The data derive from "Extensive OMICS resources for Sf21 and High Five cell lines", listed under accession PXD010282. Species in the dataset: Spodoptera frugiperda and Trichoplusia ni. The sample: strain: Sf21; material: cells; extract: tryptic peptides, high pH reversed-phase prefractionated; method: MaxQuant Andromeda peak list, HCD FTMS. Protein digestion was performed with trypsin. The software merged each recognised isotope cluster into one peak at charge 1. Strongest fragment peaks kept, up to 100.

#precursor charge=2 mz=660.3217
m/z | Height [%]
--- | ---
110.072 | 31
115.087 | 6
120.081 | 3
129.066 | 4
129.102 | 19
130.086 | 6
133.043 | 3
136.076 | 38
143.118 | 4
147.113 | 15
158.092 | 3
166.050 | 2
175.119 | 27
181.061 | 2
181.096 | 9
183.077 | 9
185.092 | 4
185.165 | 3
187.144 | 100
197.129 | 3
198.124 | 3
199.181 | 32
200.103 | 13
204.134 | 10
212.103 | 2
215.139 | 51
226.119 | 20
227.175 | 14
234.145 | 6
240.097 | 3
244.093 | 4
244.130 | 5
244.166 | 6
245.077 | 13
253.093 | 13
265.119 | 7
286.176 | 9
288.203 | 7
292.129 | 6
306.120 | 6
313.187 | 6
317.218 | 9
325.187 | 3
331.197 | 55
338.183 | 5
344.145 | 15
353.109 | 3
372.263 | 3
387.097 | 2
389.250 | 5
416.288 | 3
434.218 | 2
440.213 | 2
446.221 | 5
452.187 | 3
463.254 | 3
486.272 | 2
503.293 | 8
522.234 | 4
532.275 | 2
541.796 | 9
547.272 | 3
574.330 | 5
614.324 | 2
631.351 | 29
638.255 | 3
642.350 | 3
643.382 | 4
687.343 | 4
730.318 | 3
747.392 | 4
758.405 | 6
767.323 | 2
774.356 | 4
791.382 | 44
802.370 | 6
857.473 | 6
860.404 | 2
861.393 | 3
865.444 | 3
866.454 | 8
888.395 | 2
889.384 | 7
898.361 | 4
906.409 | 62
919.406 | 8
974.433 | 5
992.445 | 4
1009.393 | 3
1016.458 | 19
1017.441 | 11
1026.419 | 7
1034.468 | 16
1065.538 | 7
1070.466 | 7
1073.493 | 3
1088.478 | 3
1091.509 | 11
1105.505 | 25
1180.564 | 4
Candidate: TLAQN(deam)C(cam)GANTIR
Assignment confidence: almost certain, 99%
Lower-ranked matches: -
Elemental formula: C52H90N18O20S | Matched intensity: 46% | Observed mass: 1318.629 Da | Residues whose order the peaks leave open: T1-L2
Explained peaks:
129.066  internal-GA
133.043  C(cam) immonium
158.092  y1-NH3
175.119  y1
187.144  a2
197.129  b2-H2O
200.103  internal-AQ
215.139  b2
244.093  internal-QN(deam)
286.176  b3
288.203  y2
313.187  internal-LAQ
389.250  y3
486.272  y4-NH3
503.293  y4
574.330  y5
614.324  y6-NH3
631.351  y6
774.356  y7-NH3
791.382  y7
888.395  y8-H2O
889.384  y8-NH3
906.409  y8
1016.458  y9-H2O
1017.441  y9-NH3
1034.468  y9
1088.478  y10-NH3
1105.505  y10